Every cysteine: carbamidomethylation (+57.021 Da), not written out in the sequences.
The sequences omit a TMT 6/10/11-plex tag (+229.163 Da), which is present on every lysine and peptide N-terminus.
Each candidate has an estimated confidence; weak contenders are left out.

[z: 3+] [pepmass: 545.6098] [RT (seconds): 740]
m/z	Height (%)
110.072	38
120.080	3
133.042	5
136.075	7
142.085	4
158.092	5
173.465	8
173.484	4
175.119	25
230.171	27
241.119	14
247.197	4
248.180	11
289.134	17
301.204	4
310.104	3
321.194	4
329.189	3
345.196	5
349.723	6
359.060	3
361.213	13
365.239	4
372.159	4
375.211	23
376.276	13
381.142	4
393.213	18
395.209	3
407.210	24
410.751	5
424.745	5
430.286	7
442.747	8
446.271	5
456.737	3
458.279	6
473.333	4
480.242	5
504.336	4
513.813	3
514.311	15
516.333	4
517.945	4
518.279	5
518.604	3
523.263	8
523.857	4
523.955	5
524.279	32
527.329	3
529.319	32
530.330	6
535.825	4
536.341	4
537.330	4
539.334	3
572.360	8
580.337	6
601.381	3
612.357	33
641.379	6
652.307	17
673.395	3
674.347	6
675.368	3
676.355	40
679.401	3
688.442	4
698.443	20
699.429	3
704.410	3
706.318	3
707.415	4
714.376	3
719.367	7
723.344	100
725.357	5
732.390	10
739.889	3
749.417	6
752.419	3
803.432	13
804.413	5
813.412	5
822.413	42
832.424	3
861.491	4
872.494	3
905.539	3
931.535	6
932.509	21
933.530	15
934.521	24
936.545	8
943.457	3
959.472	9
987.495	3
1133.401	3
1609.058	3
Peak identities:
110.072: imm(H)
136.075: imm(Y)
158.092: y1-NH3
175.119: y1
230.171: intact tag
345.196: b1
395.209: y3
407.210: b5++
430.286: a2
458.279: b2
480.242: y8++
523.263: y4
524.279: precursor-CH4SO+++
529.319: b3
612.357: b4-CH4SO
652.307: y5
676.355: b4
706.318: y6-NH3
723.344: y6
749.417: b5-CH4SO
813.412: b5
822.413: y7
959.472: y8
Proposed peptides:
* DIAM(ox)HVAEQGYR, 99%
Formula: C67[13C]4H112N19[15N]O22S
Calculated mass: 1633.8085 Da
Precursor error: -0.6 ppm
Share of listed intensity explained: 49%
From protein: Dienelactone hydrolase domain-containing protein (CHLRE_06g258600v5, A0A2K3DMK7)
Measured neutral mass: 1633.808 Da

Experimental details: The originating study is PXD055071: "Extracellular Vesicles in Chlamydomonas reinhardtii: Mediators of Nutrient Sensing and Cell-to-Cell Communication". Source organism: Chlamydomonas reinhardtii. Conditions of this sample: material: extracellular vesicles from culture medium. Proteolysis: trypsin. Recorded with HCD fragmentation (instrument: Orbitrap Fusion).